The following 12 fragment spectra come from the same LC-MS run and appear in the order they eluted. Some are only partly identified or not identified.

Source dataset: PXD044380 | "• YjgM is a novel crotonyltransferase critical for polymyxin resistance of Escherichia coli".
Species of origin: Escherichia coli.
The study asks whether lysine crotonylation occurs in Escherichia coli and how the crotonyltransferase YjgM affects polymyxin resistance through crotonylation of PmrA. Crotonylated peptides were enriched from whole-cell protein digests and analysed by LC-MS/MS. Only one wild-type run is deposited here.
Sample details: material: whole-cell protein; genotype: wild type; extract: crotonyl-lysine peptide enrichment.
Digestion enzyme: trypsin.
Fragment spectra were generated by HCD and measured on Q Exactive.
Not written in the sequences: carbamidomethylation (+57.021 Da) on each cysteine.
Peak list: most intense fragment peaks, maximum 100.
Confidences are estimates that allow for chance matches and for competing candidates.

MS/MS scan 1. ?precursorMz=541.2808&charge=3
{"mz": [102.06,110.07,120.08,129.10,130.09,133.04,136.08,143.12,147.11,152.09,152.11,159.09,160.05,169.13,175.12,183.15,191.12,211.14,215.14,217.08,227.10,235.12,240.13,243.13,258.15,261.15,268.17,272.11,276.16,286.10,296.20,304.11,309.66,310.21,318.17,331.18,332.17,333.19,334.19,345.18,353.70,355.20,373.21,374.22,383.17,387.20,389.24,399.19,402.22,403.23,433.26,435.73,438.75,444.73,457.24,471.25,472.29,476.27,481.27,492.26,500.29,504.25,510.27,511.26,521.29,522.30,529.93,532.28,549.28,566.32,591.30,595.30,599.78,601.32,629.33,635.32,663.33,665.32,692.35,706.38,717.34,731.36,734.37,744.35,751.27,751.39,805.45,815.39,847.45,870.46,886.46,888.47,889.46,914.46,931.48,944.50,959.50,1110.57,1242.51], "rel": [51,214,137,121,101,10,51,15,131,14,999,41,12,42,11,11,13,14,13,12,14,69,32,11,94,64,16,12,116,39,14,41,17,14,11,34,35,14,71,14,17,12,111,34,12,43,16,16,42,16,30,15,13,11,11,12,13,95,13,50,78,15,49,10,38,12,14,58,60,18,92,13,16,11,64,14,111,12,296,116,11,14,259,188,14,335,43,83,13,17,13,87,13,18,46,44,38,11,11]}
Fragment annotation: y1+ +K = 147.11; y2+ +E = 276.16; y3+ +P = 373.21; y4+ +H = 510.27; y5+ +K(cr) = 706.38; y5++ = 353.70; y6+ +V = 805.45; y6++ = 403.23; y7++ +A = 438.75; b3+ +RET = 387.20; b4+ +L = 500.29; b5+ +E = 629.33; b6+ +D = 744.35; b7+ +A = 815.39; b8+ +V = 914.46; b9+ +K(cr) = 1110.57; y1-H2O+ = 129.10; y1-NH3+ = 130.09; y2-H2O+ = 258.15; y3-H2O+ = 355.20; y4-H2O+ = 492.26; b7-H2O++ = 399.19; a4+ = 472.29; a8+ = 886.46; internal VK(cr)H = 433.26; immonium E = 102.06; immonium H = 110.07
ID: RETLEDAVK(cr)HPEK with an M+2 precursor 0.90
Bond coverage: 10 of 12

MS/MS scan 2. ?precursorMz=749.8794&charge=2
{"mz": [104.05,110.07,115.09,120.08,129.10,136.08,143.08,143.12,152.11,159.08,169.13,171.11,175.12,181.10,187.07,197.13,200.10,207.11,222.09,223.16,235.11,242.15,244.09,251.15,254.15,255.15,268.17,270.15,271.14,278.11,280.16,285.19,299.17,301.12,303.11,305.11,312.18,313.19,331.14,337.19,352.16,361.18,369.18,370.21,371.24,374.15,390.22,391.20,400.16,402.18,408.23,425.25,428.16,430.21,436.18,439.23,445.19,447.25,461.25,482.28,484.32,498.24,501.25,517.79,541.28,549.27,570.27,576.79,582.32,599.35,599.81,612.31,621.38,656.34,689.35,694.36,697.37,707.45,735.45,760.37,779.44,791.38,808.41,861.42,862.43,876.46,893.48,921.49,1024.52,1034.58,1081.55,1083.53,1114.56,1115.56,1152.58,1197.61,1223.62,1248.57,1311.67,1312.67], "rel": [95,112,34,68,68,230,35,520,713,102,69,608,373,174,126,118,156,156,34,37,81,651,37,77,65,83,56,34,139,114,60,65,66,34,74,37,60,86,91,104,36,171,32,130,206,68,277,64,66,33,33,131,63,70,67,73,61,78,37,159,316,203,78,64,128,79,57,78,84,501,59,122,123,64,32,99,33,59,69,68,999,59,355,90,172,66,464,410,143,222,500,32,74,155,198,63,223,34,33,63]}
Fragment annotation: y1+ +R = 175.12; y3+ +GE = 361.18; y4+ +H = 498.24; y5+ +K(cr) = 694.36; y6+ +N = 808.41; y7+ +L = 921.49; y7++ = 461.25; y8+ +L = 1034.58; y8++ = 517.79; y11+ +GGY = 1311.67; y11++ = 656.34; b2+ +GE = 187.07; b3+ +G = 244.09; b4+ +G = 301.12; y6-NH3+ = 791.38; a2+ = 159.08; immonium H = 110.07; immonium Y = 136.08; y11+ isotope = 1312.67
ID: GEGGYLLNK(cr)HGER with an M+1 precursor 0.90
Bond coverage: 10 of 12

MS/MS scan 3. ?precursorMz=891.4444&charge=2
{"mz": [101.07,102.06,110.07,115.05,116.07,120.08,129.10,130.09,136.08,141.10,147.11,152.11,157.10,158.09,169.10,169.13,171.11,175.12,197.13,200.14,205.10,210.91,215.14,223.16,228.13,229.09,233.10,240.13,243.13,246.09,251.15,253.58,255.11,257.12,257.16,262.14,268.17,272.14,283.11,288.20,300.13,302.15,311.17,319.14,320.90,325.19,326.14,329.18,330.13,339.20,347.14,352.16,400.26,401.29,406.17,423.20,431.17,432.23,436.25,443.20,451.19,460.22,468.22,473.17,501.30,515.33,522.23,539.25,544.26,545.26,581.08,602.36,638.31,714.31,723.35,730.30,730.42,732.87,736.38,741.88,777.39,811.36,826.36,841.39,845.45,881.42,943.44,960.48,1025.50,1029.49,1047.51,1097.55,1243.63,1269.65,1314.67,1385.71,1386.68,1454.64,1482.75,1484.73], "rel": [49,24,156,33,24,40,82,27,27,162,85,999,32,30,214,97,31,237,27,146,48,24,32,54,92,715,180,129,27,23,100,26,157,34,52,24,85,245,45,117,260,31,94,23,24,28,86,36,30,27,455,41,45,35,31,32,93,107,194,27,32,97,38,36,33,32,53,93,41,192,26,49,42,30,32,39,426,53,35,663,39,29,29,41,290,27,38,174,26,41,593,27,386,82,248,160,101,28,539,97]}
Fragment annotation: y1+ +R = 175.12; y2+ +L = 288.20; y3+ +L = 401.29; y4+ +N = 515.33; y5+ +S = 602.36; y7+ +GA = 730.42; y8+ +N(deam) = 845.45; y9+ +D = 960.48; y10+ +S = 1047.51; y11+ +K(cr) = 1243.63; y12+ +A = 1314.67; y13+ +A = 1385.71; y14+ +P = 1482.75; y14++ = 741.88; y15++ +A = 777.39; b2+ +GG = 115.05; b3+ +N = 229.09; b4+ +A = 300.13; b6+ +PA = 468.22; b7+ +A = 539.25; y1-NH3+ = 158.09; y9-NH3+ = 943.44; y10-H2O+ = 1029.49; y14-H2O++ = 732.87; b4-NH3+ = 283.11; b6-NH3+ = 451.19; b7-NH3+ = 522.23; b10-H2O++ = 460.22; a4+ = 272.14; internal AP-CO = 141.10; internal AP = 169.10; internal NL-CO = 200.14; internal NL = 228.13; internal APA = 240.13; internal AK(cr) = 268.17; internal APAA = 311.17; internal AAK(cr) = 339.20; internal PAAK(cr) = 436.25
ID: GGNAPAAK(cr)SDN(deam)GASNLLR 0.90
Bond coverage: 15 of 17

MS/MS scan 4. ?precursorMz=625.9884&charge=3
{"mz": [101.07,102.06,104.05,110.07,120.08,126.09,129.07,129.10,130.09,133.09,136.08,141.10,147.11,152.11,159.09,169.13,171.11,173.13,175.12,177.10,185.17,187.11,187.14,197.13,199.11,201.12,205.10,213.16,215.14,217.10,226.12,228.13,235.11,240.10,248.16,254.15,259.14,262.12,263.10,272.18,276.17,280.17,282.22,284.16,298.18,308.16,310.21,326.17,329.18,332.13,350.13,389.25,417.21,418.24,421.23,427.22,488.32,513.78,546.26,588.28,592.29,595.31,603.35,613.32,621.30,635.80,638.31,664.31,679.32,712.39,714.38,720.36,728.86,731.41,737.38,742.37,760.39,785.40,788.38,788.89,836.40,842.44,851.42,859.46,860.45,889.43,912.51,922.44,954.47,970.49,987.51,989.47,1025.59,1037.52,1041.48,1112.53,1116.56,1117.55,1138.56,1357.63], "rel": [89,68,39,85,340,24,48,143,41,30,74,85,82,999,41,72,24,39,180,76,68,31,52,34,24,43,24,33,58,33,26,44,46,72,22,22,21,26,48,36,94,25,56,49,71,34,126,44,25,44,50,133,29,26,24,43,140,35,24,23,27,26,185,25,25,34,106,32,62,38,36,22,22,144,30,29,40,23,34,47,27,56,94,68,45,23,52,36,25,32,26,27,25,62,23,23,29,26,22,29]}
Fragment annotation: y1+ +R = 175.12; y2+ +T = 276.17; y3+ +I = 389.25; y4+ +V = 488.32; y5+ +D = 603.35; y6+ +Q = 731.41; y7+ +Q = 859.46; y9+ +EQ = 1116.56; b2+ +FN(deam) = 263.10; b3+ +S = 350.13; b6+ +LTK(cr) = 760.39; b7+ +E = 889.43; b14++ = 851.42; y2-NH3+ = 259.14; y6-NH3+ = 714.38; y7-NH3+ = 842.44; y7-H2O++ = 421.23; y8-NH3+ = 970.49; b3-H2O+ = 332.13; b5-H2O+ = 546.26; b6-H2O+ = 742.37; a2+ = 235.11; internal TK(cr)E = 427.22; immonium Q = 101.07; immonium E = 102.06; immonium F = 120.08
ID: FN(deam)SLTK(cr)EQQQDVITR 0.90
Bond coverage: 11 of 14

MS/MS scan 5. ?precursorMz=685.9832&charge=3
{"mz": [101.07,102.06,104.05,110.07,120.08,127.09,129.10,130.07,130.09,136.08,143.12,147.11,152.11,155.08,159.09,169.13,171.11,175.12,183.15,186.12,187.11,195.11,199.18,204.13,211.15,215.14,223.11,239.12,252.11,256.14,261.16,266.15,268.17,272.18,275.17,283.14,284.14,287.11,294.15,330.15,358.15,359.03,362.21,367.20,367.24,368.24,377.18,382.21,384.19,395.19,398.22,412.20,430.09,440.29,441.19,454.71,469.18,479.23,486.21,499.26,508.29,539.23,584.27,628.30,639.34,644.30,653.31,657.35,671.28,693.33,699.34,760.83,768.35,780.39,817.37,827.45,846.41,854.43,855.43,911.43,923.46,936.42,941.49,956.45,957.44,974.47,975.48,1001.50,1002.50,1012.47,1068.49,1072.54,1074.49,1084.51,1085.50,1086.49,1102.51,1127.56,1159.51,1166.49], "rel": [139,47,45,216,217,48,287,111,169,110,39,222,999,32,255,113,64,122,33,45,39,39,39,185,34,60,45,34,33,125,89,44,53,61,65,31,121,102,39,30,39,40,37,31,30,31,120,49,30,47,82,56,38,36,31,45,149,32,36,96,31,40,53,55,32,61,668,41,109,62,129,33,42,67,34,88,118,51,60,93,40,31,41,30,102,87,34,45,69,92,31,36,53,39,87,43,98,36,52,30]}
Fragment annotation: y1+ +K = 147.11; y2+ +N = 261.16; y3+ +H = 398.22; y4+ +T = 499.26; y5+ +E = 628.30; y6+ +A = 699.34; y7+ +F = 846.41; y8+ +Q = 974.47; y11++ +PWQ = 693.33; b3+ +Q(deam)CK(cr) = 486.21; b5+ +AN = 671.28; y1-H2O+ = 129.10; y1-NH3+ = 130.09; y8-H2O+ = 956.45; y8-NH3+ = 957.44; y8-NH3++ = 479.23; y9-H2O+ = 1084.51; y9-NH3+ = 1085.50; b3-NH3+ = 469.18; b4-H2O+ = 539.23; a1+ = 102.06; internal K(cr)AN = 382.21; internal PWQ = 412.20; immonium Q = 101.07; immonium H = 110.07; immonium F = 120.08; immonium W = 159.09
ID: Q(deam)CK(cr)ANPWQQFAETHNK 0.55; alternatively QCK(cr)AN(deam)PWQQFAETHNK 0.35

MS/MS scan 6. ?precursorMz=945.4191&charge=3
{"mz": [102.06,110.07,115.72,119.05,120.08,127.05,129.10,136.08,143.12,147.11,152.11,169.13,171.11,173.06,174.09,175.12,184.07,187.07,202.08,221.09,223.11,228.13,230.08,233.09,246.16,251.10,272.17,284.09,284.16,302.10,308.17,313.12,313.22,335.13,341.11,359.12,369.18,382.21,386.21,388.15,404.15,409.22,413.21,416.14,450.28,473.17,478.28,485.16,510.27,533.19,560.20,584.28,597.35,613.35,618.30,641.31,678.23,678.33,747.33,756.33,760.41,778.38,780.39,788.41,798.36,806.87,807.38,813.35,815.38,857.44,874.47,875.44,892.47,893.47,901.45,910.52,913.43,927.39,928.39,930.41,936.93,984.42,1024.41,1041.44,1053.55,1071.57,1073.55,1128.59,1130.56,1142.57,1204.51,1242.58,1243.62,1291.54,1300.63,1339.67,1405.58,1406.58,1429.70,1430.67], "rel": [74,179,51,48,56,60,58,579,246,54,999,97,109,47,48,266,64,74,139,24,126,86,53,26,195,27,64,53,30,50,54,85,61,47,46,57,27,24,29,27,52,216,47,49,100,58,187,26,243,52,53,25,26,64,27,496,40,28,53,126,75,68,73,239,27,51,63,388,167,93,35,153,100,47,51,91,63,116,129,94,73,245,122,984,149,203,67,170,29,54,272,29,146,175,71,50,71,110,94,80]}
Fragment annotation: y1+ +R = 175.12; y2+ +A = 246.16; y3+ +Y = 409.22; y4+ +T = 510.27; y5+ +M = 641.31; y6+ +D = 756.33; y7+ +G = 813.35; y8+ +N = 927.39; y9+ +G = 984.42; y10+ +G = 1041.44; y11+ +Y = 1204.51; y12+ +S = 1291.54; y13+ +N = 1405.58; b2+ +AV = 171.11; b3+ +G = 228.13; b5+ +LH = 478.28; b7+ +YF = 788.41; b8+ +S = 875.44; b9+ +K(cr) = 1071.57; b10+ +G = 1128.59; b11+ +N(deam) = 1243.62; b12+ +G = 1300.63; y10-NH3+ = 1024.41; b9-H2O+ = 1053.55; b15-H2O++ = 806.87; b15-NH3++ = 807.38; a2+ = 143.12; a5+ = 450.28; a7+ = 760.41; internal GN(deam) = 173.06; internal NS-CO = 174.09; internal NS-H2O = 184.07; internal GE = 187.07; internal NS = 202.08; internal YG = 221.09; internal SY-CO = 223.11; internal GN(deam)G = 230.08; internal MT = 233.09; internal SY = 251.10; internal N(deam)GE-H2O = 284.09; internal SK(cr) = 284.16; internal N(deam)GE = 302.10; internal GLH = 308.17; internal GN(deam)GE = 359.12; internal GENS = 388.15; internal N(deam)GEN = 416.14; immonium E = 102.06; immonium H = 110.07; immonium F = 120.08; immonium Y = 136.08; y13+ isotope = 1406.58
ID: AVGLHYFSK(cr)GN(deam)GENSYGGNGDMTYAR 0.90
Bond coverage: 22 of 25

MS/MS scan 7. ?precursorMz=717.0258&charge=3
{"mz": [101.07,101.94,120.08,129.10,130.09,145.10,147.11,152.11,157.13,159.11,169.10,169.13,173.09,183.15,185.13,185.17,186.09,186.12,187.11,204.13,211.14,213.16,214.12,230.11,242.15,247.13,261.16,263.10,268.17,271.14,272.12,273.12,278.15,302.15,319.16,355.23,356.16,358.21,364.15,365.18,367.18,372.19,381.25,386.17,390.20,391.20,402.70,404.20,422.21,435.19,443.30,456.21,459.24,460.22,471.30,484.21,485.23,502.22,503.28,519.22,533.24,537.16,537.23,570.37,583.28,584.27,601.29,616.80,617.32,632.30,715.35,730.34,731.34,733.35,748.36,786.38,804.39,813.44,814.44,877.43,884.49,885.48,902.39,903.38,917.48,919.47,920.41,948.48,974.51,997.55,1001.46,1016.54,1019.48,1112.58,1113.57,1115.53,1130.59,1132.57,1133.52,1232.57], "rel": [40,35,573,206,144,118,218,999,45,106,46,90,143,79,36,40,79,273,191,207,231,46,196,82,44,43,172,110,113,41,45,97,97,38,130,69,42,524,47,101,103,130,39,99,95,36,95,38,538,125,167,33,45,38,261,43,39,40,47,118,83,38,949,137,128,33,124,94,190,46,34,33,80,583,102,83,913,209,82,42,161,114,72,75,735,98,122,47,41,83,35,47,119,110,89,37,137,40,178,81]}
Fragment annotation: y1+ +K = 147.11; y2+ +M = 278.15; y3+ +S = 365.18; y4+ +G = 422.21; y5+ +D = 537.23; y6+ +K(cr) = 733.35; y6++ = 367.18; y7+ +A = 804.39; y7++ = 402.70; y8+ +L = 917.48; y8++ = 459.24; y9+ +V = 1016.54; y10+ +N = 1130.59; b2+ +VS = 187.11; b4+ +GQ = 372.19; b6+ +TQ = 601.29; b7+ +F = 748.36; b9+ +N(deam)G = 920.41; b10+ +V = 1019.48; b11+ +N = 1133.52; y1-H2O+ = 129.10; y1-NH3+ = 130.09; y4-H2O+ = 404.20; y5-H2O+ = 519.22; y6-H2O+ = 715.35; y7-H2O+ = 786.38; y10-H2O+ = 1112.58; b2-H2O+ = 169.10; b5-NH3+ = 456.21; b6-H2O+ = 583.28; b6-NH3+ = 584.27; b7-NH3+ = 731.34; b9-NH3+ = 903.38; b10-H2O+ = 1001.46; a2+ = 159.11; internal LA-CO = 157.13; internal LA = 185.13; internal VL-CO = 185.17; internal GQ = 186.09; internal VN-CO = 186.12; internal VL = 213.16; internal VN = 214.12; internal QT = 230.11; internal FN(deam) = 263.10; internal AK(cr) = 268.17; internal GVN = 271.14; internal N(deam)GV = 272.12; internal SGQ = 273.12; internal LAK(cr) = 381.25; internal N(deam)GVN = 386.17; immonium Q = 101.07; immonium F = 120.08
ID: VSGQTQFN(deam)GVNVLAK(cr)DGSMK 0.90
Bond coverage: 15 of 19

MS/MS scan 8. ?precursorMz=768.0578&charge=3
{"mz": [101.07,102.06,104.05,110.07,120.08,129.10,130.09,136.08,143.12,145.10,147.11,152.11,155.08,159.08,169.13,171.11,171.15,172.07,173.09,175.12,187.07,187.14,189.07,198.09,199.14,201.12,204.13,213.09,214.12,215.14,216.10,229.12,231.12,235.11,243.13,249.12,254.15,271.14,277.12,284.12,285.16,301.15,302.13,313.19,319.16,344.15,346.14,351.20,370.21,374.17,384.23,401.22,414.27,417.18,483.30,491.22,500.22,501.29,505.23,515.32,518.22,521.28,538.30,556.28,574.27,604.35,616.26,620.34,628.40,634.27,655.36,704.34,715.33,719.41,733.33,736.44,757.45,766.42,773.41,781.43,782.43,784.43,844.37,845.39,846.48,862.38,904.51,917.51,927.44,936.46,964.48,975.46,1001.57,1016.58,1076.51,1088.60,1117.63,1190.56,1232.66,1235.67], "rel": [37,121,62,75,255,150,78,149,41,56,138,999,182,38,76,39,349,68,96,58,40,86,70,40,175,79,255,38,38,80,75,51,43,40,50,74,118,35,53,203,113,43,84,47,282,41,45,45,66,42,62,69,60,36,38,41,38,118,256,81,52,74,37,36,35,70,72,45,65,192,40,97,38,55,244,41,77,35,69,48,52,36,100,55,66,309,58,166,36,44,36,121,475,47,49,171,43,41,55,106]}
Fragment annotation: y1+ +K = 147.11; y2+ +G = 204.13; y3+ +N(deam) = 319.16; y5+ +GE = 505.23; y6+ +E = 634.27; y7+ +V = 733.33; y8+ +E = 862.38; y9+ +L = 975.46; y10+ +T = 1076.51; y11+ +N = 1190.56; b2+ +VV = 199.14; b3+ +N = 313.19; b4+ +G = 370.21; b5+ +L = 483.30; b7+ +GK(cr) = 736.44; y1-H2O+ = 129.10; y1-NH3+ = 130.09; y3-H2O+ = 301.15; y3-NH3+ = 302.13; y6-H2O+ = 616.26; y7-H2O+ = 715.33; y8-H2O+ = 844.37; b7-NH3+ = 719.41; b13-H2O++ = 655.36; a2+ = 171.15; internal VNG = 271.14; internal NGL = 285.16; internal TGAN = 344.15; internal VNGL = 384.23; internal GK(cr)F = 401.22; immonium E = 102.06; immonium F = 120.08
ID: VVNGLGK(cr)FTGANTLEVEGEN(deam)GK 0.40

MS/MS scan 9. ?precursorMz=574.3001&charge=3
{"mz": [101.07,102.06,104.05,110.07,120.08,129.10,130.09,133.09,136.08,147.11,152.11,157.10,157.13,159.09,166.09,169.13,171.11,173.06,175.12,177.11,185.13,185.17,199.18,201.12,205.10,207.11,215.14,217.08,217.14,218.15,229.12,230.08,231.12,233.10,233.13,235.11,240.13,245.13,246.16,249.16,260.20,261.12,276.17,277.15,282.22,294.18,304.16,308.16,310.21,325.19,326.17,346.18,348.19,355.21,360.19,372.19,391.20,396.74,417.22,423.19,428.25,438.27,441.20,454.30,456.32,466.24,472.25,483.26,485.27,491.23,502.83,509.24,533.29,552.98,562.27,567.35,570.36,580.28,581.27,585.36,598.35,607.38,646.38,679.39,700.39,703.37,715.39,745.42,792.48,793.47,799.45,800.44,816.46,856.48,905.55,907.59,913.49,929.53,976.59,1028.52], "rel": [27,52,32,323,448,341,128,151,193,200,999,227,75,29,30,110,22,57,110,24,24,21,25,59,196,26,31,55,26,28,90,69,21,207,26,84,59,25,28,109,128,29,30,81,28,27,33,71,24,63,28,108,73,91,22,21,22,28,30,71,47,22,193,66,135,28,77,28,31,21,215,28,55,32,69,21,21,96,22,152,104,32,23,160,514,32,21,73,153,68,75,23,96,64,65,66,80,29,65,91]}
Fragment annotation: y1+ +K = 147.11; y2+ +L = 260.20; y3+ +K(cr) = 456.32; y4+ +E = 585.36; y5+ +D = 700.39; y6+ +V = 799.45; y7+ +G = 856.48; y8+ +G = 913.49; y9+ +N(deam) = 1028.52; b2+ +TM = 233.10; b3+ +L = 346.18; b4+ +Y = 509.24; b5+ +A = 580.28; y1-H2O+ = 129.10; y1-NH3+ = 130.09; y4-H2O+ = 567.35; b4-H2O+ = 491.23; b5-H2O+ = 562.27; a2+ = 205.10; internal N(deam)GG = 230.08; internal LYA = 348.19; internal DEK(cr)-H2O = 423.19; internal DEK(cr) = 441.20; immonium E = 102.06; immonium M = 104.05; immonium Y = 136.08
ID: TMLYAIN(deam)GGVDEK(cr)LK 0.90
Bond coverage: 13 of 14

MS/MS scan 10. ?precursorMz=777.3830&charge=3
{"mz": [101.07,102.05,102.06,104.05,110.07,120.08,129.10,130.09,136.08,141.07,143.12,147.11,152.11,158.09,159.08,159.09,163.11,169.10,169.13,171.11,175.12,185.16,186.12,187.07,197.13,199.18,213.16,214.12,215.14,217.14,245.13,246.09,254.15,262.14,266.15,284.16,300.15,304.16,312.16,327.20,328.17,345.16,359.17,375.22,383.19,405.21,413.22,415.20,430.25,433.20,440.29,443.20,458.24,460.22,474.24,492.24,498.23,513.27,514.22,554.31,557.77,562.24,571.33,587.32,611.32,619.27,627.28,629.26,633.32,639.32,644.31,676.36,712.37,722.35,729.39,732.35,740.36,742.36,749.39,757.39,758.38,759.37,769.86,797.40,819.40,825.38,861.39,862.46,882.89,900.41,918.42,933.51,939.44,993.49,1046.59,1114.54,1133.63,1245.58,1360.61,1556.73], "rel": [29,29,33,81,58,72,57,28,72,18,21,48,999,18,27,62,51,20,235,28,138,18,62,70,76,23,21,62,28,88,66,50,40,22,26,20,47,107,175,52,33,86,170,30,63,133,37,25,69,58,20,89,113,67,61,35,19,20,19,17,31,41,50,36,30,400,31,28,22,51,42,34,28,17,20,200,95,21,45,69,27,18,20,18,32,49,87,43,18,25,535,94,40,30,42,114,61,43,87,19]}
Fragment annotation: y1+ +R = 175.12; y2+ +E = 304.16; y3+ +E = 433.20; y4+ +E = 562.24; y5+ +G = 619.27; y6+ +I = 732.35; y7+ +E = 861.39; y8+ +G = 918.42; y9+ +K(cr) = 1114.54; y9++ = 557.77; y10+ +M = 1245.58; y11+ +D = 1360.61; b2+ +IM = 245.13; b3+ +N = 359.17; b4+ +V = 458.24; b5+ +L = 571.33; b7+ +GE = 757.39; y1-NH3+ = 158.09; y3-H2O+ = 415.20; y8-H2O+ = 900.41; b6-NH3+ = 611.32; b7-NH3+ = 740.36; a2+ = 217.14; a4+ = 430.25; a7+ = 729.39; internal LGE = 300.15; internal NVL = 327.20; internal MNV = 345.16; internal K(cr)GE = 383.19; internal DMK(cr) = 443.20; immonium E = 102.06; immonium M = 104.05
ID: IMNVLGEP(ox)VDMK(cr)GEIGEEER with an M+1 precursor 0.45; alternatively IMNVLGEPVDM(ox)K(cr)GEIGEEER with an M+1 precursor 0.45

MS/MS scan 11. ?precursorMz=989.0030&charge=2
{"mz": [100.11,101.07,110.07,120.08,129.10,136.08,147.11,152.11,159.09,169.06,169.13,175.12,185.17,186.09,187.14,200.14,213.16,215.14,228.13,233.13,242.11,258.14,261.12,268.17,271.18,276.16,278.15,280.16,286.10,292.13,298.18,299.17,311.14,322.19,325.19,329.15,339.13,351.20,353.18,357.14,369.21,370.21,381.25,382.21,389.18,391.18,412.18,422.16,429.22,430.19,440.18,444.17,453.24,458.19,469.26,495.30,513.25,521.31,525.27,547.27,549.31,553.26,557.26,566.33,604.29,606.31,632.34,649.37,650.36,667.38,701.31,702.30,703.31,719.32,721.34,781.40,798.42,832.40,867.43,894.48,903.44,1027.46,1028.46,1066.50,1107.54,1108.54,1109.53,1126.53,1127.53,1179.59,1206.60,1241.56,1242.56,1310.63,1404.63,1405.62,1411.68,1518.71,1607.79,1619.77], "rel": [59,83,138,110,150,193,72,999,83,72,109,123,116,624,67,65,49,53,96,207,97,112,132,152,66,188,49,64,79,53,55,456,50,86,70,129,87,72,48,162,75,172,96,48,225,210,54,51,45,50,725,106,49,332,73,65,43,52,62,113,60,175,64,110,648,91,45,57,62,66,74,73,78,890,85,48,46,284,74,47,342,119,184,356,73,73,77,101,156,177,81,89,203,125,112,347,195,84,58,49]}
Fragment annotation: y1+ +K = 147.11; y2+ +E = 276.16; y3+ +D = 391.18; y5+ +GV = 547.27; y6+ +G = 604.29; y7+ +N(deam) = 719.32; y8+ +I = 832.40; y9+ +A = 903.44; y10+ +Y = 1066.50; y11+ +L = 1179.59; y12+ +M = 1310.63; y13+ +T = 1411.68; y14+ +K(cr) = 1607.79; b2+ +AN = 186.09; b3+ +L = 299.17; b4+ +A = 370.21; b5+ +K(cr) = 566.33; b6+ +T = 667.38; b7+ +M = 798.42; y1-H2O+ = 129.10; y2-H2O+ = 258.14; y7-H2O+ = 701.31; y7-NH3+ = 702.30; b2-NH3+ = 169.06; b4-NH3+ = 353.18; b5-NH3+ = 549.31; b6-H2O+ = 649.37; b6-NH3+ = 650.36; b8-NH3+ = 894.48; a3+ = 271.18; internal NL-CO = 200.14; internal NL = 228.13; internal AK(cr) = 268.17; internal K(cr)T-H2O = 280.16; internal K(cr)T = 298.18; internal N(deam)GGV = 329.15; internal AK(cr)T-H2O = 351.20; internal AK(cr)T = 369.21; internal LAK(cr) = 381.25; internal K(cr)TM = 429.22; internal NLAK(cr) = 495.30; immonium Y = 136.08
ID: ANLAK(cr)TMLYAIN(deam)GGVDEK 0.90
Bond coverage: 15 of 17

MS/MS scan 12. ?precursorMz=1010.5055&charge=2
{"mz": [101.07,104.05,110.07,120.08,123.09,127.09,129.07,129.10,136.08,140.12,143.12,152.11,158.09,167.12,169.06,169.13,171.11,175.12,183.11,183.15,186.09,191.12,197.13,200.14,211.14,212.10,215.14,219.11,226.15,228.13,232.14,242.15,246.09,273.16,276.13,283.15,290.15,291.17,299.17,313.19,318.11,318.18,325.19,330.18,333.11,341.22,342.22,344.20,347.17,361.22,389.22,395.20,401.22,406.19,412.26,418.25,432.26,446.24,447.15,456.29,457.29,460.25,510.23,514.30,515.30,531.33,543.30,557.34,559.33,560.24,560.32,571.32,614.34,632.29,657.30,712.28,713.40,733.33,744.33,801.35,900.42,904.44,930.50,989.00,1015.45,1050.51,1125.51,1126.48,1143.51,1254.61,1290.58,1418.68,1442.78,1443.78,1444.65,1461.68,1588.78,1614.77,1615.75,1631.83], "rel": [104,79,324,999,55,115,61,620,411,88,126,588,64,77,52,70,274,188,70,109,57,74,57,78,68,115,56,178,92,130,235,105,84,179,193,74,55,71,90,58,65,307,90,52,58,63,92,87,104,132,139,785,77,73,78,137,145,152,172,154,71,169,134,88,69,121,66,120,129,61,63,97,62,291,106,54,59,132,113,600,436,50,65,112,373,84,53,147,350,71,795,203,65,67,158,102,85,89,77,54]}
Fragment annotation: y1+ +R = 175.12; y2+ +G = 232.14; y3+ +Y = 395.20; y4+ +D = 510.23; y5+ +F = 657.30; y6+ +S = 744.33; y7+ +G = 801.35; y8+ +V = 900.42; y9+ +D = 1015.45; b5+ = 460.25; y1-NH3+ = 158.09; b2-H2O+ = 167.12; a5+ = 432.26; internal AGL = 242.15; internal FAG = 276.13; internal AFA = 290.15; internal AFAG = 347.17; internal FAGL = 389.22; immonium F = 120.08; immonium Y = 136.08
ID: LAFAGLK(cr)YADVGSFDYGR with an M+2 precursor 0.90
Bond coverage: 10 of 17